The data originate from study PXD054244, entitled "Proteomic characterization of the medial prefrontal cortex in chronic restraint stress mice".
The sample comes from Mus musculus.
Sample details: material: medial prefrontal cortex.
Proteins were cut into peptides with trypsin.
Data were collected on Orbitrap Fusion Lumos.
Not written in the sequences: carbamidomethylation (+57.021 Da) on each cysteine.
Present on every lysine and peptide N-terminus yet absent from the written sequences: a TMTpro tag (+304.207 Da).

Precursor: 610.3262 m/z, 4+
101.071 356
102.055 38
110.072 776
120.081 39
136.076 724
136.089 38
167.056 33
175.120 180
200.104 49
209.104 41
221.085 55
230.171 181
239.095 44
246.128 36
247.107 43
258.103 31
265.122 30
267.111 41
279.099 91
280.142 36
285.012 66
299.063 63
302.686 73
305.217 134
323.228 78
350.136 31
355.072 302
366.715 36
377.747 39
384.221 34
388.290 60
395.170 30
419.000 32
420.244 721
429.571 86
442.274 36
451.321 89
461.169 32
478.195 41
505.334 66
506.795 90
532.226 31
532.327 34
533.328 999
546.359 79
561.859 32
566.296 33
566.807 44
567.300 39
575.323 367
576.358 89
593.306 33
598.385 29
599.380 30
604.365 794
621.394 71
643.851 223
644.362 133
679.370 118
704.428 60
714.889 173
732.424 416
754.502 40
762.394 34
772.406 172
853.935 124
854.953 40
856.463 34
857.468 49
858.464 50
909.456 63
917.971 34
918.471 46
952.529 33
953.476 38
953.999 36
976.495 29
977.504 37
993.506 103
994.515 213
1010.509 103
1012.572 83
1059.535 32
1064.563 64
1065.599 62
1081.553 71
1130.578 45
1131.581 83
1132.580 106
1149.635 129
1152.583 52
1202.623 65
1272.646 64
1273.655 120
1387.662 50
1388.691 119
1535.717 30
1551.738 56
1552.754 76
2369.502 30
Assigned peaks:
y1+	175.120
y3+	754.502
y3++	377.747
y4++	442.274
y5+	1012.572
y5++	506.795
y6+	1149.635
y6++	575.323
y7++	643.851
y7+++	429.571
y8++	679.370
y9++	714.889
y10++	772.406
y11++	853.935
y12++	917.971
y13++	953.476
b1+	420.244
b2+	533.328
b3+	604.365
b4+	732.424
b6+	1010.509
b7+	1081.553
b8+	1152.583
b14++	1132.580
y6-NH3++	566.807
y12-NH3++	909.456
a2+	505.334
a4+	704.428
internal AQ	200.104
internal AH	209.104
internal HE	267.111
internal YD	279.099
internal AAH	280.142
internal YDA	350.136
internal DAAH	395.170
internal AQYD	478.195
imm(Q)	101.071
imm(E)	102.055
imm(H)	110.072
imm(F)	120.081
imm(Y)	136.076
intact tag	305.217
y12++ isotope	918.471
Best candidate: DLAQYDAAHHEEFKR - 0.99
Modifications: only the fixed ones; Chemical formula: C96[13C]14H166N26[15N]4O32; Theoretical neutral mass: 2437.2636 Da; Precursor error: +5.0 ppm; Matched intensity: 69%; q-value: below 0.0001; From protein: Nucleobindin-1 (Nucb1, Q02819); Protein positions: 163-177; Protein's organism: Mus musculus; Observed mass: 2437.276 Da; Residues the ladder does not order: F13-K14